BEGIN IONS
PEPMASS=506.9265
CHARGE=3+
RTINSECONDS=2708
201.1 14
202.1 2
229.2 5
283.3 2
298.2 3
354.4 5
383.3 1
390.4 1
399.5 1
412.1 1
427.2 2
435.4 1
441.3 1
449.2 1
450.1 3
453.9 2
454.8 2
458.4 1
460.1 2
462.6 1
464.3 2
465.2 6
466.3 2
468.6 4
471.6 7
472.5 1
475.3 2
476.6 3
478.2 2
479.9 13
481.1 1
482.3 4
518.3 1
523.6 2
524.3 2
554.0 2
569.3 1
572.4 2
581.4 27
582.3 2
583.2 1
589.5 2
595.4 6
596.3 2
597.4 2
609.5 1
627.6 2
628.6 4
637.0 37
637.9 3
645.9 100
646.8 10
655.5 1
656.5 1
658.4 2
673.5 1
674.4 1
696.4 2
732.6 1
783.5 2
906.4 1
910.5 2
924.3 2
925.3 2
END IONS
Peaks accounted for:
482.3 → y5
595.4 → y6 +I
298.2 → y6++
581.4 → y11++
645.9 → y12++ +E
229.2 → b2 +DL
464.3 → y5-H2O
465.2 → y5-NH3
637.0 → y12-H2O++
453.9 → b8-H2O++
201.1 → a2
466.3 → y5-NH3 13C
596.3 → y6 13C
What it could be:
  DLEDK[+8.0142]EGEIQAGAK[+8.0142] [0.99]
Elemental formula: C50[13C]12H103N13[15N]4O26
Monoisotopic mass: 1517.7544 Da
Intensity explained: 64%
Bond coverage: 4 of 13
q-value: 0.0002
Protein match: Cytoplasmic dynein 1 intermediate chain 2 (DYNC1I2, Q13409)
Protein positions: 251-264
Neutral mass: 1517.758 Da
Residues whose order the peaks leave open: D1-L2, D4-E8, Q10-K14

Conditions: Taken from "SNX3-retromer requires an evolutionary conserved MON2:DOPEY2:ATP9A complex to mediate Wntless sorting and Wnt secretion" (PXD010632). This sample is of Homo sapiens origin. Sample details: strain: RPE-1; material: cell lysate; extract: GFP nanotrap immunoprecipitation; silac channels: GFP (light), GFP-SNX3 (medium), GFP-SNX12 (heavy). The peptides come from proteins digested with trypsin. Data were collected with CID fragmentation on LTQ Orbitrap Velos. MS2 resolution: low (0.5 m/z tolerance).